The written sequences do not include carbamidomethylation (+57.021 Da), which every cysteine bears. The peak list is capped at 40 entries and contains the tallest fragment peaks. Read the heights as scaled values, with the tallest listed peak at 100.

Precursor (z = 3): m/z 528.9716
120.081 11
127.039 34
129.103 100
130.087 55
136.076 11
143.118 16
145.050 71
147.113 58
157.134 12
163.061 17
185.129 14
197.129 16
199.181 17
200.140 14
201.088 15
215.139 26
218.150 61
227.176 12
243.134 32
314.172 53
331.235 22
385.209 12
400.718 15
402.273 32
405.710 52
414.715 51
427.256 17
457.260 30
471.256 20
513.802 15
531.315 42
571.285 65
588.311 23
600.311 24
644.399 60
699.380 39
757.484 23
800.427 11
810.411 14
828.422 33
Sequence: VAREDKEILEALAK
Match confidence: 99%
Formula: C69H121N19O23
Mass error: +3.0 ppm
Share of listed intensity explained: 79%
Source protein: Peroxiredoxin (bcp2, A0A0K2GIB3)
Organism: Nitrospira moscoviensis
Annotated peaks: 129.103 -> y1-H2O, 130.087 -> y1-NH3, 143.118 -> a2, 147.113 -> y1, 157.134 -> AL-CO internal, 185.129 -> AL internal, 199.181 -> IL-CO internal, 200.140 -> y2-H2O, 201.088 -> EA internal, 215.139 -> EI-CO internal, 218.150 -> y2, 227.176 -> IL internal, 243.134 -> EI internal, 314.172 -> LEA internal, 331.235 -> y3, 385.209 -> EALA internal, 402.273 -> y4, 405.710 -> b7-H2O^2, 414.715 -> b7^2, 427.256 -> ILEA internal, 471.256 -> b8^2, 531.315 -> y5, 571.285 -> b5, 644.399 -> y6, 699.380 -> b6, 757.484 -> y7, 800.427 -> a7, 810.411 -> b7-H2O, 828.422 -> b7

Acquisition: Species: Nitrospira moscoviensis. Sample details: strain: M-1; genome: NZ_CP011801.1; material: cells; medium: NOB mineral salts medium with nitrite; setting: membrane bioreactor, steady state; extract: membrane protein fraction (DDM solubilised). Proteins were subjected to digestion with trypsin. Instrument = Q Exactive.